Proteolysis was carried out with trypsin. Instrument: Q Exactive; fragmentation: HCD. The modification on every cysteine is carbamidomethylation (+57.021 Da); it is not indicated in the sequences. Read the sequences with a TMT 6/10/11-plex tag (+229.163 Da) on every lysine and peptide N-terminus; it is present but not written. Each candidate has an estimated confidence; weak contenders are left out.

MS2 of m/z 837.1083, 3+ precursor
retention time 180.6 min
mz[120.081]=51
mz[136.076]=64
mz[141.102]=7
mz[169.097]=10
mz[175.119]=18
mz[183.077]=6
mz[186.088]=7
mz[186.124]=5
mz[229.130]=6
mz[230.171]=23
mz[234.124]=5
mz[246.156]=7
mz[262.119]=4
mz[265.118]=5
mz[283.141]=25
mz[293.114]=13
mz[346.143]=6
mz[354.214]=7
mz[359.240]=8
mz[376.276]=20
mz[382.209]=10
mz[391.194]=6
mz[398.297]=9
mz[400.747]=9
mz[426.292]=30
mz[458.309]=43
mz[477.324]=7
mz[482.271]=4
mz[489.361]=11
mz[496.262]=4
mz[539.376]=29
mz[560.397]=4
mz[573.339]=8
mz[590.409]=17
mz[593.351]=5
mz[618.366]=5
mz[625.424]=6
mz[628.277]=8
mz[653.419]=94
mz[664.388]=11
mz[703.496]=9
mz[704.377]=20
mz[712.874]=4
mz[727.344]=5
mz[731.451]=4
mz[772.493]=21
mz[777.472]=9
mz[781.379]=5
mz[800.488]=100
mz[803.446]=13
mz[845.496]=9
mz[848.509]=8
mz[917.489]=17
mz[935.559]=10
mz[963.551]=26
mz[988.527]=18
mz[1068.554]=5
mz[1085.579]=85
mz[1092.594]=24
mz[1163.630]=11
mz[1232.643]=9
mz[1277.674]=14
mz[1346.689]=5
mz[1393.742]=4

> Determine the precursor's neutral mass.
Multiplying (m/z − 1.00728) by 3 gives a neutral mass of 2508.303 Da.

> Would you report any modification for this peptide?
No, nothing to report.

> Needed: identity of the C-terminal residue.
Arginine, i.e. R.

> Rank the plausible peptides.
PVLNFYEANFPANVMDVIAR (prob. 0.99)

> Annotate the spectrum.
120.08 → F immonium
136.08 → Y immonium
141.10 → int. PA-CO
169.10 → int. PA
175.12 → y1
186.09 → int. AN
229.13 → y2-NH3
230.17 → cleaved tag
234.12 → int. NF-CO
246.16 → y2
262.12 → int. NF
265.12 → int. YE-CO
283.14 → int. PAN
293.11 → int. YE
346.14 → int. VMD
359.24 → y3
382.21 → int. PANV
398.30 → a2
426.29 → b2
458.31 → y4
539.38 → b3
573.34 → y5
625.42 → a4
628.28 → int. PANVMD
653.42 → b4
704.38 → y6
772.49 → a5
800.49 → b5
803.45 → y7
917.49 → y8
935.56 → a6
963.55 → b6
988.53 → y9
1068.55 → y10-NH3
1085.58 → y10
1092.59 → b7
1163.63 → b8
1232.64 → y11
1277.67 → b9
1346.69 → y12

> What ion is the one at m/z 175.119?
The m/z 175.119 peak is y1, meaning the last residue (R), charge 1+.

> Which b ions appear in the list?
b2, b3, b4, b5, b6, b7, b8 and b9.

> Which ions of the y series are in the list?
y1, y2, y3, y4, y5, y6, y7, y8, y9, y10, y11 and y12.

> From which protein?
Probable ATP-dependent RNA helicase DDX5 (DDX5, P17844), residues 92 to 111.